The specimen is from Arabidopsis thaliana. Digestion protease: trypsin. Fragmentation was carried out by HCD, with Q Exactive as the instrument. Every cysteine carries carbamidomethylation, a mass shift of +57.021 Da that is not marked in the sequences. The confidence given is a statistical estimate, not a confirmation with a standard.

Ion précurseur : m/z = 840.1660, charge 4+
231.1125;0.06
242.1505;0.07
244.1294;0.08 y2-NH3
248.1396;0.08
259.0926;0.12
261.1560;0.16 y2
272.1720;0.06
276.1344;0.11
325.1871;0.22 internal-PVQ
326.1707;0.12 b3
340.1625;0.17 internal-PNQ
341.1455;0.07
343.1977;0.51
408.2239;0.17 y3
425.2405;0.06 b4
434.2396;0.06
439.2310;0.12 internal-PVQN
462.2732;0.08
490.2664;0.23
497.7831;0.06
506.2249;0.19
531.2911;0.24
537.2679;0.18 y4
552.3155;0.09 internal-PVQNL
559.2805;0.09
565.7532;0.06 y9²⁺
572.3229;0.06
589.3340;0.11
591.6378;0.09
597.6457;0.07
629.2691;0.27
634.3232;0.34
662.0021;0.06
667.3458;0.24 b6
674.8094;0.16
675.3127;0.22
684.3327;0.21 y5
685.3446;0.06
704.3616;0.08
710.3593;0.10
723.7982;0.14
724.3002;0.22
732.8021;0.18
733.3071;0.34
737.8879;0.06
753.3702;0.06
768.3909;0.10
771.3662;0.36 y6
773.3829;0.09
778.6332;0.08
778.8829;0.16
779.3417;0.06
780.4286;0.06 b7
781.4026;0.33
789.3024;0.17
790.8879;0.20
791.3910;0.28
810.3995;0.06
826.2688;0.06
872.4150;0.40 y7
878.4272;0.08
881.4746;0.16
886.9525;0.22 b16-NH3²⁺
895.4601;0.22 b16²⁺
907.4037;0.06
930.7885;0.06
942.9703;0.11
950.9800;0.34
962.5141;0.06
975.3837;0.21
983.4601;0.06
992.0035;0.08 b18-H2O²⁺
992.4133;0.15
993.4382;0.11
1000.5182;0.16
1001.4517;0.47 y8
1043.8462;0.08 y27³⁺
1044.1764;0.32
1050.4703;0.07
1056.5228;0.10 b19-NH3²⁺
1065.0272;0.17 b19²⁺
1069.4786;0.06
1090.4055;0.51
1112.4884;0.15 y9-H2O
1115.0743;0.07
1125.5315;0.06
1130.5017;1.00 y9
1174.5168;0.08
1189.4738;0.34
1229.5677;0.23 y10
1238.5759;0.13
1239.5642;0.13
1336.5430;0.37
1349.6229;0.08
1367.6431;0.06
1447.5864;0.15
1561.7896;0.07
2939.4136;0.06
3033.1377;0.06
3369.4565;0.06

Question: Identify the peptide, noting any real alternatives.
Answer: DLPVQNLSELIQSHQSPNQVEETSFEFNK (prob. 99%)

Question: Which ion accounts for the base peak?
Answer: You are looking at y9 at m/z 1130.5017, which corresponds to the last 9 residues (EETSFEFNK), charge 1+.

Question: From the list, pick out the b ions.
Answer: b3, b4, b6, b7, b16 and b19.